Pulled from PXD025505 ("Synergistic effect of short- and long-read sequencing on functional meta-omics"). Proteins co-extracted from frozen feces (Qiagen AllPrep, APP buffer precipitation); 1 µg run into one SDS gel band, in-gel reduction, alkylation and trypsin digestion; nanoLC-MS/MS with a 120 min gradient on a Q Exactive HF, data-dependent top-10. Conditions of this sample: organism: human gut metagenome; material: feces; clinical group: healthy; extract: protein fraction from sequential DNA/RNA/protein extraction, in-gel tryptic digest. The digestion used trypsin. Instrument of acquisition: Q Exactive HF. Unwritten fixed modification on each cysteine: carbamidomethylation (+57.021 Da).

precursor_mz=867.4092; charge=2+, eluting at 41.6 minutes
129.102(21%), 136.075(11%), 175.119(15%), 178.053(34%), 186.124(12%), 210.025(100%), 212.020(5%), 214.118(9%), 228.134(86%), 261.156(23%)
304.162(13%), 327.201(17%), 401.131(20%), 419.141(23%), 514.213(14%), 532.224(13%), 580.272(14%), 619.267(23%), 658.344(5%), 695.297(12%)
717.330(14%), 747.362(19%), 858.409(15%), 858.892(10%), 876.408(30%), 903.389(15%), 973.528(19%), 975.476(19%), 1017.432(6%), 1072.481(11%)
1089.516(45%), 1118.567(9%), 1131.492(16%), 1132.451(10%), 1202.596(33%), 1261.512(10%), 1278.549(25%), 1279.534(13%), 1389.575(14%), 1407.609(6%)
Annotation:
mz,ion
175.12,y1
304.16,y2
327.20,internal-LNV
401.13,b4-H2O
419.14,b4
514.21,b5-H2O
532.22,b5
619.27,y5
658.34,y11++
747.36,y6
858.41,b8
858.89,prec-NH3++
876.41,y7
975.48,y8
1072.48,y9-NH3
1089.52,y9
1202.60,y10
Suggested sequence: SDDTLLNVEKGEEER (fairly confident, 90%)
Molecular formula: C70H116N20O31
Calculated mass: 1732.8115 Da
Matched intensity: 40%
Cleavages seen: 9 of 14
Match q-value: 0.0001
Measured neutral mass: 1732.804 Da
Order not shown by the fragments: S1-T4, G11-E13